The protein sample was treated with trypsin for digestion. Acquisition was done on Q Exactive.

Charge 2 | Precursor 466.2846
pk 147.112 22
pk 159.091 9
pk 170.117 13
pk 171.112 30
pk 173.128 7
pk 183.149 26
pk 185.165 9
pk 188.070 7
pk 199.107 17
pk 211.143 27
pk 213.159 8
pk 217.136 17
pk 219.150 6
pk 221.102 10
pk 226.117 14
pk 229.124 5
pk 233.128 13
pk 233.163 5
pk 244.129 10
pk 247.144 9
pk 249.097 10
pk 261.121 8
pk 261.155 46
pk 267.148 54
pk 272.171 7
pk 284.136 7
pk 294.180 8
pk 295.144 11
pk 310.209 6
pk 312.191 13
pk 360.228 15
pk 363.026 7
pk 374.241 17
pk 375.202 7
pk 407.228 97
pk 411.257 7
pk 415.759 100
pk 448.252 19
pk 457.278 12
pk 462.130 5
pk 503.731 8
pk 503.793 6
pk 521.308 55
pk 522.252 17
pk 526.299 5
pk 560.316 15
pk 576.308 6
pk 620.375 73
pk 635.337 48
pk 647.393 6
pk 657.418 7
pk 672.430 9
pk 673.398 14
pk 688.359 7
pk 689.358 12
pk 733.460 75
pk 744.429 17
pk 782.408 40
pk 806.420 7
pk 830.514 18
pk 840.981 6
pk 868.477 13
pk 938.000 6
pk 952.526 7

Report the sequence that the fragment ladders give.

Given a precursor m/z of 466.2846 and a charge of 2+, the neutral mass equals 930.555 Da.

y-ion series, C-terminus onward, starting at 19.018 (water plus a proton):
y1 147.112: +128.094 = K
y2 261.155: +114.043 = N
y3 374.241: +113.086 = L/I
y4 521.308: +147.067 = F
y5 620.375: +99.067 = V
y6 733.460: +113.085 = L/I
y7 830.514: +97.054 = P
From the last y ion up to MH+: 101.05 = T

b ions: N-terminus first, starting mass one proton (1.007):
b2 199.107: +198.100 = a gap that fits P + T (order open)
b3 312.191: +113.084 = L/I
b4 411.257: +99.066 = V

TPLVFLNK is the matched peptide, and its calculated mass is 930.554 Da. These steps cannot tell L from I.

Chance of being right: 99%
Interpreted peaks: 147.112: y1 | 171.112: a2 | 183.149: PL-28 internal | 185.165: LV-28 internal | 199.107: b2 | 211.143: PL internal | 213.159: LV internal | 219.150: VF-28 internal | 244.129: y2-17 | 247.144: VF internal | 261.155: y2 | 294.180: b3-18 | 312.191: b3 | 360.228: LVF internal | 374.241: y3 | 375.202: FLN internal | 411.257: b4 | 415.759: y7^2+ | 457.278: precursor-18^2+ | 521.308: y4 | 620.375: y5 | 733.460: y6 | 830.514: y7